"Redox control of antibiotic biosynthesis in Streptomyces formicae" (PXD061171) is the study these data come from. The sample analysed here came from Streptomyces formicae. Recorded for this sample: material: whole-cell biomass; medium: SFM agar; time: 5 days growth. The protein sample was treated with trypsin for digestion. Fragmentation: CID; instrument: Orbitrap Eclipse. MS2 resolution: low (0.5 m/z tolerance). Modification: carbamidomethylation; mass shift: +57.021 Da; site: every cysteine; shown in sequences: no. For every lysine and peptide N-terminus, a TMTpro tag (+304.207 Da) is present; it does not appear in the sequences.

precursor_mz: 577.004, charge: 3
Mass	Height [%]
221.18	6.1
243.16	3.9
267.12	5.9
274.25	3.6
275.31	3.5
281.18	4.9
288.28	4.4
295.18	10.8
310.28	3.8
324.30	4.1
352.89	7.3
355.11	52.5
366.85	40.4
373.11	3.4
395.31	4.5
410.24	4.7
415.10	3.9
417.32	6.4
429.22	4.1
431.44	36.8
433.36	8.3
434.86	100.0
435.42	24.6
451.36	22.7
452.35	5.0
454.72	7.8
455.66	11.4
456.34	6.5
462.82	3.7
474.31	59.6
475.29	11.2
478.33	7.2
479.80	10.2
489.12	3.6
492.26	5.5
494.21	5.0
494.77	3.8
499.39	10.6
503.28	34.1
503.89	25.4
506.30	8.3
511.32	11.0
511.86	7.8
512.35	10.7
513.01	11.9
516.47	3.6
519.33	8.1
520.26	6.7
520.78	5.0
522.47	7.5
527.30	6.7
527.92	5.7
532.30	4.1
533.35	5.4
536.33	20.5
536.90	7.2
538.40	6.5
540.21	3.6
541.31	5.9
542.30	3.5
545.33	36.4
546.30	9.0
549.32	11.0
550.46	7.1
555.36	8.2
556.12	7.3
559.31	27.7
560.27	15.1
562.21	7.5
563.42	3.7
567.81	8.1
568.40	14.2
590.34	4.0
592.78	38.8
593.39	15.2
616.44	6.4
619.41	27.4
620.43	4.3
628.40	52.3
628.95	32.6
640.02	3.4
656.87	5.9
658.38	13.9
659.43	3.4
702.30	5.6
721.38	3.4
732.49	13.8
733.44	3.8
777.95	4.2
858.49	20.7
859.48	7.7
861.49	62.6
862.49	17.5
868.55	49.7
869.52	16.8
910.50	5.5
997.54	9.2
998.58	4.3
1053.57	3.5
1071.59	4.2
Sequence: QWLEPLLAGEIR
Match confidence: 99%
Modified residues: only the fixed ones | Molecular formula: C74[13C]7H130N18[15N]2O21 | Intensity explained: 52% | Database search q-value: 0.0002
Matched peaks: y2 at 288.28; y3 at 417.32; y4 at 474.31; y5 at 545.33; y6 at 658.38; y8 at 868.55; y8^2+ at 434.86; y9 at 997.54; y9^2+ at 499.39; b1 at 433.36; b2 at 619.41; b3 at 732.49; b3^2+ at 366.85; b4 at 861.49; b4^2+ at 431.44; b5^2+ at 479.80; b6 at 1071.59; b6^2+ at 536.33; b7^2+ at 592.78; b8^2+ at 628.40; b9^2+ at 656.87; b10^2+ at 721.38; b11^2+ at 777.95; y4 isotope at 475.29; y5 isotope at 546.30; b2 isotope at 620.43; y6 isotope at 659.43; b3 isotope at 733.44; b4 isotope at 862.49; y8 isotope at 869.52; y9 isotope at 998.58